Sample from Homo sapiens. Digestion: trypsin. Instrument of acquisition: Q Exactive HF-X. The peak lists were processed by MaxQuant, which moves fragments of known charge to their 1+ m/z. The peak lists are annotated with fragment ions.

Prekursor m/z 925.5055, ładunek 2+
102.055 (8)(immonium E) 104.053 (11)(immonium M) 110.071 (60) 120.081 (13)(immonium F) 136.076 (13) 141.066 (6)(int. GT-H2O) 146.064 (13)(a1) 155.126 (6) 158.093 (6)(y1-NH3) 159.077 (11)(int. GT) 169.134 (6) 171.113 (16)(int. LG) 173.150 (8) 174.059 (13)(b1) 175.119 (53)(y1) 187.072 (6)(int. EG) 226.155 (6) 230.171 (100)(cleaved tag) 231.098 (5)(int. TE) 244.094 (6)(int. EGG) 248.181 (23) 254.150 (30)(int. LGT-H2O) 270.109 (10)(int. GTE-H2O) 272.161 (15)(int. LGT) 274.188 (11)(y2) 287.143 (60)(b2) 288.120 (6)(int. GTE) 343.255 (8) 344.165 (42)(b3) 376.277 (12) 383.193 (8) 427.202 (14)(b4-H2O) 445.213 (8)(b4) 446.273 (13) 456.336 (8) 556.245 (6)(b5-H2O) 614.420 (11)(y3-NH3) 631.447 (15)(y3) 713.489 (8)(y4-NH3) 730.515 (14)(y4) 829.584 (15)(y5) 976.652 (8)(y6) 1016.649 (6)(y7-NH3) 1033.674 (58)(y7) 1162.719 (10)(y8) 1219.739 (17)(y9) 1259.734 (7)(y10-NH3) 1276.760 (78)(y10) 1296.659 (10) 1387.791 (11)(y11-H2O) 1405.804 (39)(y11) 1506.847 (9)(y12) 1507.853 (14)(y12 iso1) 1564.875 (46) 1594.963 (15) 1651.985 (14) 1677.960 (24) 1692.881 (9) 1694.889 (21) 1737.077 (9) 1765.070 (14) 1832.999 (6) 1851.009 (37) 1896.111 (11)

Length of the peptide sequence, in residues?
Length: 15 residues.

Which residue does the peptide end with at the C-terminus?
That is arginine (R).

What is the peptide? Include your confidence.
1. [+42.0106]-MLGTEGGEGFVVK[+229.1629]VR, 99%

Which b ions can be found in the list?
b1, b2, b3 and b4.

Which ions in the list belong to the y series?
y1, y2, y3, y4, y5, y6, y7, y8, y9, y10, y11 and y12.

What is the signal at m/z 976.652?
m/z 976.652: y6, the last 6 residues (FVVKVR), charge 1+.

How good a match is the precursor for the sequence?
-0.3 ppm, based on a calculated m/z of 925.5058.